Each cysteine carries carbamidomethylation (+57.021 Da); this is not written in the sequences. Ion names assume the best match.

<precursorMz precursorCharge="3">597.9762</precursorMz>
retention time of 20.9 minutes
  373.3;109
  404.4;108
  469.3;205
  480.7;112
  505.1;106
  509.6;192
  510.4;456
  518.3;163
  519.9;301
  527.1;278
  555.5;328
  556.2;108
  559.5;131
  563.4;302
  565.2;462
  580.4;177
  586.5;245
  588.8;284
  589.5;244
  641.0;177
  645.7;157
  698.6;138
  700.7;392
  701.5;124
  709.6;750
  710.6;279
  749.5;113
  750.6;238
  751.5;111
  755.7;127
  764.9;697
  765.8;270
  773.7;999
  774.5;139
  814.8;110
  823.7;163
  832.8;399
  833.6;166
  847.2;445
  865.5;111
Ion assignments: 469.3 y7 2+, 527.1 y8 2+, 641.0 y10 2+, 709.6 y11 2+, 773.7 y12 2+, 847.2 y13 2+, 565.2 y13 3+, 556.2 b9 2+, 698.6 b11 2+, 823.7 b13 2+
Proposed peptides: {"VFQHVEDRVREYSK": "very strong"}
Share of listed intensity explained: 36%; Backbone bonds with an ion: 9 of 13; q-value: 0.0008; Protein: NADH dehydrogenase-like protein YjlD (yjlD, P80861)

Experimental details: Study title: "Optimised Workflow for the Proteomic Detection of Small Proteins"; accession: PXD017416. The sample material stems from Bacillus subtilis subsp. subtilis str. 168. Proteolysis was carried out with trypsin. Acquired with CID fragmentation. The fragment scans are low resolution (about ±0.5 m/z).